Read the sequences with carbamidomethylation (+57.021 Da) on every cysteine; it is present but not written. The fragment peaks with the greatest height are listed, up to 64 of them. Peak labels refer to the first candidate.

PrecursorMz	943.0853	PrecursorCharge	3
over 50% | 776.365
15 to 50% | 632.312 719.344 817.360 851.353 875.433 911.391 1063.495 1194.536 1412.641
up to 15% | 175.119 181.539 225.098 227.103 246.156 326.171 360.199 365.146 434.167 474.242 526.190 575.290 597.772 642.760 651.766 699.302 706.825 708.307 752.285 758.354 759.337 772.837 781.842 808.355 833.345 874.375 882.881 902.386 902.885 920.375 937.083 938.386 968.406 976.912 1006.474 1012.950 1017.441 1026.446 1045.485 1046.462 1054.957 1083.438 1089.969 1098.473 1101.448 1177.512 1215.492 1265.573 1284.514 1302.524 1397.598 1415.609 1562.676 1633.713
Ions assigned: 175.12 -> y1, 246.16 -> y2, 360.20 -> y3, 474.24 -> y4, 575.29 -> y5, 632.31 -> y6, 719.34 -> y7, 776.37 -> y8, 875.43 -> y9, 1006.47 -> y10, 1063.50 -> y11, 1194.54 -> y12, 597.77 -> y12 2+, 1265.57 -> y13, 1412.64 -> y14, 706.83 -> y14 2+, 225.10 -> b2, 526.19 -> b5, 752.29 -> b7, 851.35 -> b8, 938.39 -> b9, 1101.45 -> b10, 1215.49 -> b11, 1302.52 -> b12, 651.77 -> b12 2+, 1415.61 -> b13, 708.31 -> b13 2+, 1562.68 -> b14, 781.84 -> b14 2+, 1633.71 -> b15, 817.36 -> b15 2+, 882.88 -> b16 2+, 911.39 -> b17 2+, 976.91 -> b18 2+, 1026.45 -> b19 2+, 1054.96 -> b20 2+, 1098.47 -> b21 2+, 1177.51 -> b23 2+, 758.35 -> y8-H2O, 759.34 -> y8-NH3, 1045.49 -> y11-H2O, 1046.46 -> y11-NH3, 833.35 -> b8-H2O, 920.38 -> b9-H2O, 1083.44 -> b10-H2O, 1284.51 -> b12-H2O, 642.76 -> b12-H2O 2+, 1397.60 -> b13-H2O, 699.30 -> b13-H2O 2+, 772.84 -> b14-H2O 2+, 808.36 -> b15-H2O 2+, 874.38 -> b16-NH3 2+, 902.39 -> b17-H2O 2+, 902.89 -> b17-NH3 2+, 968.41 -> b18-NH3 2+, 1017.44 -> b19-H2O 2+, 1089.97 -> b21-NH3 2+, 937.08 -> p-H2O 3+, 227.10 -> int PE, 326.17 -> int PEV, 365.15 -> int SYN
Suggested sequence: SHDADPEVSYNSIFAMGMVGSGTNNAR (secure)
PTMs: none | Elemental formula: C117H179N35O43S2 | Calculated monoisotopic mass: 2826.2337 Da | Explained intensity: 99% | Backbone bonds with an ion: 22 of 26 | Species: Homo sapiens | Measured neutral mass: 2826.234 Da | Cleavage: one end was not made by the enzyme

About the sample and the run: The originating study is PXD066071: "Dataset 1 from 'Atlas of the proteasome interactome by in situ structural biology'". The sample derives from Homo sapiens. Conditions of this sample: treatment: in situ SDA crosslinking with UV; fraction: SEC fraction 6. Digested with trypsin. The experiment used Orbitrap Eclipse as its mass spectrometer.